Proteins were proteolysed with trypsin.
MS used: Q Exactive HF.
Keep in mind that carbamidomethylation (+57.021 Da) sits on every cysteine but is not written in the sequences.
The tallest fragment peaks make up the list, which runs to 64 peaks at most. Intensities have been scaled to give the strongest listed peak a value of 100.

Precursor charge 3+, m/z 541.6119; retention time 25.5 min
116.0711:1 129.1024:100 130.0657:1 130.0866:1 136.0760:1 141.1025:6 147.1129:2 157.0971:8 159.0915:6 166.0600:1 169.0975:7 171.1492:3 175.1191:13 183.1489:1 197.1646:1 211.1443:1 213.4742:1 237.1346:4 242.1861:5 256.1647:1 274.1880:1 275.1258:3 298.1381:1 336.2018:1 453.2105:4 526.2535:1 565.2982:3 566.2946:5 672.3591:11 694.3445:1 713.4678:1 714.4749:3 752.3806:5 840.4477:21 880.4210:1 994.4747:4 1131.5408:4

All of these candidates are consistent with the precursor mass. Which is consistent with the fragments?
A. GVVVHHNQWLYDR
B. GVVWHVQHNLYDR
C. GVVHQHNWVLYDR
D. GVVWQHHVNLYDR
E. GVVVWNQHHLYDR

GVVVHHNQWLYDR, listed as A.

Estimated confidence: secure
Annotation: 129.1024 a2, 136.0760 immonium Y, 157.0971 b2, 159.0915 immonium W, 175.1191 y1, 237.1346 int. VH, 256.1647 b3, 275.1258 int. HH, 336.2018 int. VVH, 453.2105 y3, 566.2946 y4, 752.3806 y5, 880.4210 y6, 994.4747 y7, 1131.5408 y8